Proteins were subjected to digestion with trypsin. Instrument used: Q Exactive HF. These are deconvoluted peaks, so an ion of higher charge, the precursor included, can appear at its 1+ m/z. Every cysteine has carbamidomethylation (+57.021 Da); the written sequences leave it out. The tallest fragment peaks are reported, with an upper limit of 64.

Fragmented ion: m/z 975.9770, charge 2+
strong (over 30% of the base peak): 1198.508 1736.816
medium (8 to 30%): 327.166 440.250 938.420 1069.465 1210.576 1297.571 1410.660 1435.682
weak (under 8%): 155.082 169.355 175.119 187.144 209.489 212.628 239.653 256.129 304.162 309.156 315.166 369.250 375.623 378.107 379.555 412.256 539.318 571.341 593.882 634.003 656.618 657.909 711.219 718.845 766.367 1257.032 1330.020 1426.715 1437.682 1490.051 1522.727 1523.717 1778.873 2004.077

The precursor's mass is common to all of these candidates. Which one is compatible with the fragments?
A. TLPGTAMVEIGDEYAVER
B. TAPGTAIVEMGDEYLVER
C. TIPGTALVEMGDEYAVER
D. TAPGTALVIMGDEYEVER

(C)
Matched b and y ions per candidate: 6 for A, 5 for B, 9 for C and 5 for D.

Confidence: confident
Labelled peaks:
m/z 1736.82: y16
m/z 1198.51: y10
m/z 1297.57: y11
m/z 440.25: internal-PGTAL
m/z 938.42: y8
m/z 1069.47: y9
m/z 1410.66: y12
m/z 327.17: internal-PGTA
m/z 187.14: a2
m/z 539.32: internal-PGTALV
m/z 256.13: internal-PGT
m/z 766.37: y6
m/z 175.12: y1
m/z 155.08: internal-PG
m/z 304.16: y2